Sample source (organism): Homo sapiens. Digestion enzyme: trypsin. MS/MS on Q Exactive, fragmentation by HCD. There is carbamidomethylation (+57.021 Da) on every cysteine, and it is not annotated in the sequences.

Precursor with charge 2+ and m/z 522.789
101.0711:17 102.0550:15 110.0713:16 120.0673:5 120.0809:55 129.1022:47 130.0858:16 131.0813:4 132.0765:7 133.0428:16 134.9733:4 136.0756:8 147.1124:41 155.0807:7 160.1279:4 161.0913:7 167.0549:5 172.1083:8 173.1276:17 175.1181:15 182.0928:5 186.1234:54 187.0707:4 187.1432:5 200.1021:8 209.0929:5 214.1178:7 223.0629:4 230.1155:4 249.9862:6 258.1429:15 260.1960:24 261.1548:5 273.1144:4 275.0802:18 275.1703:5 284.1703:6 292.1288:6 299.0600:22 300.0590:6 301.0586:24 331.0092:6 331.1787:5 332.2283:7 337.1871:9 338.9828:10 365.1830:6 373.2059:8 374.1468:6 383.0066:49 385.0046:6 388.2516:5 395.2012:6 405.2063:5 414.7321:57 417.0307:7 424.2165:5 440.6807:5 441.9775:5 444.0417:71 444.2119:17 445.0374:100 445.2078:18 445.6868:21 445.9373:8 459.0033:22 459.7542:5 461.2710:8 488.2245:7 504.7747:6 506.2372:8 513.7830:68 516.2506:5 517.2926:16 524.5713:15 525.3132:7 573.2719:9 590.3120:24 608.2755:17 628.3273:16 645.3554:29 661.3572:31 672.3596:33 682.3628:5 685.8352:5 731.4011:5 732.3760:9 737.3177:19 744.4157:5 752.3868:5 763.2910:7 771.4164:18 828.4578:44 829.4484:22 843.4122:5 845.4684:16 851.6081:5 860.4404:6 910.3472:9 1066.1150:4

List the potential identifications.
QATVQELQK, probability 0.99

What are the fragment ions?
101.07 -> a1; 102.06 -> immonium E; 129.10 -> y1-H2O; 130.09 -> y1-NH3; 147.11 -> y1; 172.11 -> a2; 182.09 -> b2-H2O; 200.10 -> b2; 258.14 -> y2-NH3; 275.17 -> y2; 388.25 -> y3; 414.73 -> y7-NH3 2+; 513.78 -> prec-H2O 2+; 517.29 -> y4; 628.33 -> y5-NH3; 645.36 -> y5; 744.42 -> y6; 752.39 -> b7-H2O; 845.47 -> y7

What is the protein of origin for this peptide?
Coronin-1A (CORO1A, P31146), residues 441 to 449.